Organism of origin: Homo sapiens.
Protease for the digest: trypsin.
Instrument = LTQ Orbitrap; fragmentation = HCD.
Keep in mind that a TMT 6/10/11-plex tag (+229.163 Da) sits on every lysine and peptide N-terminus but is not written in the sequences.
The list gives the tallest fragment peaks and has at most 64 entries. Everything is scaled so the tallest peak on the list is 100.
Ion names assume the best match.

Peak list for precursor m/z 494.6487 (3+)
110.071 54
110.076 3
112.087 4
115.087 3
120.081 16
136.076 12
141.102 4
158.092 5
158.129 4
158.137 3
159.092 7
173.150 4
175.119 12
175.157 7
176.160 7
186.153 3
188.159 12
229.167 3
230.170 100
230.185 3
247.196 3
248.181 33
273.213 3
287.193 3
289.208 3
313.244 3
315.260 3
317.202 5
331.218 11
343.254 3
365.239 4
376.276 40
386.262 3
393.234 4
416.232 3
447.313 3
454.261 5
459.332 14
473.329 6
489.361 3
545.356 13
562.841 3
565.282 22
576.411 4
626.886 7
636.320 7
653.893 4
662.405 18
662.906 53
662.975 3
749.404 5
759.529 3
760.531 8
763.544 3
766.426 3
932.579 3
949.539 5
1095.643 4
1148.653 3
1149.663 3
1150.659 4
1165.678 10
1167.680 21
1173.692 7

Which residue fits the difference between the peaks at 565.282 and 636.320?
Gap 71.038: alanine (A), residue mass 71.037.

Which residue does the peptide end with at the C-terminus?
Lysine, written K.

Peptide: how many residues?
Number of residues: 7.

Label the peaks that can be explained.
imm(Y) = 136.076; whole tag = 230.170; a1 = 365.239; y1 = 376.276; b1 = 393.234; y4++ = 459.332; y6++ = 545.356; b3 = 565.282; b4 = 636.320; b5 = 749.404

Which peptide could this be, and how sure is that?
{"YGDALKK": "95%"}

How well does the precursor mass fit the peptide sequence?
We calculate m/z 494.6480, so the error is +1.4 ppm.